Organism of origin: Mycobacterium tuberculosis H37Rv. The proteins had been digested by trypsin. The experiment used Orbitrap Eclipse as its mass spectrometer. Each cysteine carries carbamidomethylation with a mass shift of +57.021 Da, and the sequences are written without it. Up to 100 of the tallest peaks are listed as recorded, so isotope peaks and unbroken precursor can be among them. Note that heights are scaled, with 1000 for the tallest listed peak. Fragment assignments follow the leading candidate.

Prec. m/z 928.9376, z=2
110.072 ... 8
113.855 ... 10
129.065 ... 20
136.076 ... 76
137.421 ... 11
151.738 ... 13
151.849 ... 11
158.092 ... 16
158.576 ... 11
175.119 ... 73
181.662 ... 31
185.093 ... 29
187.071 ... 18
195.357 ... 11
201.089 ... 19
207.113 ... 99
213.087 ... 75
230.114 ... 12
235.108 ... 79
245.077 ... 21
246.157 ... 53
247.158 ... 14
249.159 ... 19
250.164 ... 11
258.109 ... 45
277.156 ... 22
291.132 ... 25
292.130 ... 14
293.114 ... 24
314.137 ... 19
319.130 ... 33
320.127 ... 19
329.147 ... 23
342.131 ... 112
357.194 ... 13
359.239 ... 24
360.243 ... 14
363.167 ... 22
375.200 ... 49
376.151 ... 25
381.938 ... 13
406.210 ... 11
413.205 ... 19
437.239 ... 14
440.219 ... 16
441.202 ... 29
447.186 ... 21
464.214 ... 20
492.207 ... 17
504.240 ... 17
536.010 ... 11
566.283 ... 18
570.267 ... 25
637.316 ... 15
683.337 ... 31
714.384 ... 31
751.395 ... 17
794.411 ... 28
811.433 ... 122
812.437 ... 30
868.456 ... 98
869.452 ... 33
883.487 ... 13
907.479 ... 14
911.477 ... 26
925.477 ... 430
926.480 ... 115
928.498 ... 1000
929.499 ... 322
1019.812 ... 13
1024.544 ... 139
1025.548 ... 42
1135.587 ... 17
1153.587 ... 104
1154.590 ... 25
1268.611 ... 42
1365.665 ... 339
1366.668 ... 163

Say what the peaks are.
int. AG (129.065); immonium Y (136.076); y1-NH3 (158.092); y1 (175.119); int. PD-CO (185.093); int. GE (187.071); int. EA (201.089); a2 (207.113); int. PD (213.087); b2 (235.108); int. DE (245.077); y2 (246.157); y2 iso1 (247.158); int. AGE (258.109); int. YAG (292.130); int. EPD (342.131); b4 (363.167); y3 (375.200); int. PPIE (437.239); int. PDEV (441.202); a5 (464.214); b5 (492.207); y4 (504.240); int. PPIEE (566.283); int. PPIEEA (637.316); y13++ (683.337); y6 (714.384); y7-NH3 (794.411); y7 (811.433); y7 iso1 (812.437); y8 (868.456); y8 iso1 (869.452); y9 (925.477); y9 iso1 (926.480); y10 (1024.544); y10 iso1 (1025.548); y11 (1153.587); y11 iso1 (1154.590); y12 (1268.611); y13 (1365.665); y13 iso1 (1366.668)

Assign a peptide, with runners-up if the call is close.
1) AYAGEPDEVGGPPIEEAR, 0.99